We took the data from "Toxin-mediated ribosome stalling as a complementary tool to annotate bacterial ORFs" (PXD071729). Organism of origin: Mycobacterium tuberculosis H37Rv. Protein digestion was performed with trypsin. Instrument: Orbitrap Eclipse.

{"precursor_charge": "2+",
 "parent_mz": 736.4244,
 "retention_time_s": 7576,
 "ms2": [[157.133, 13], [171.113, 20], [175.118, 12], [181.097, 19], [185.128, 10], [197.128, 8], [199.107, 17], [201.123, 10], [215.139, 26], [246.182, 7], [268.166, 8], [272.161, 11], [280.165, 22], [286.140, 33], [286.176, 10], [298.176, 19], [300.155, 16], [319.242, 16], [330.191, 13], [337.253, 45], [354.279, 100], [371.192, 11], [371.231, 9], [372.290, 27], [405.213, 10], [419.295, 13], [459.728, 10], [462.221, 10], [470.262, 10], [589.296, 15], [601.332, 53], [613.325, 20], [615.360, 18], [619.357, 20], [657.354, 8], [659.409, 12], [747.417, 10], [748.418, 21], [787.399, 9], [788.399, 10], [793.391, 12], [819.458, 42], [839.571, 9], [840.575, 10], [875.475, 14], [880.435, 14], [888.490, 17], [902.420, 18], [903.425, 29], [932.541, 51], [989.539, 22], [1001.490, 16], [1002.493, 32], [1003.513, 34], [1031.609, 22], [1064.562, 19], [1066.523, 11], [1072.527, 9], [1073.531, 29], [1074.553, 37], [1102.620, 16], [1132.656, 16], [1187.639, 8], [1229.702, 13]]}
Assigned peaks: 215.139: a2 | 246.182: y2 | 615.360: y12++ | 748.418: y7 | 819.458: y8 | 932.541: y9 | 1031.609: y10 | 1132.656: y11 | 1229.702: y12
Proposed peptide: ELPTVIANSTTVVK
Confidence: very high
Theoretical neutral mass: 1470.8294 Da
Precursor mass error: +3.3 ppm
Share of listed intensity explained: 18%
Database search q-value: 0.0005
Protein match: Uncharacterized protein Rv3633 (Rv3633, P9WI89)
Residues: 44-57
Protein's organism: Mycobacterium tuberculosis
Neutral mass: 1470.834 Da
Order not fixed by the main ion series: E1-L2, N8-V12, V13-K14
Apparently also in the isolation window: VADLAVDADPLSER (2+), giving 171.113: b2 | 175.118: y1 | 286.140: b3 | 470.262: b5 | 601.332: y5 | 787.399: y7 | 902.420: y8 | 1001.490: y9 | 1072.527: y10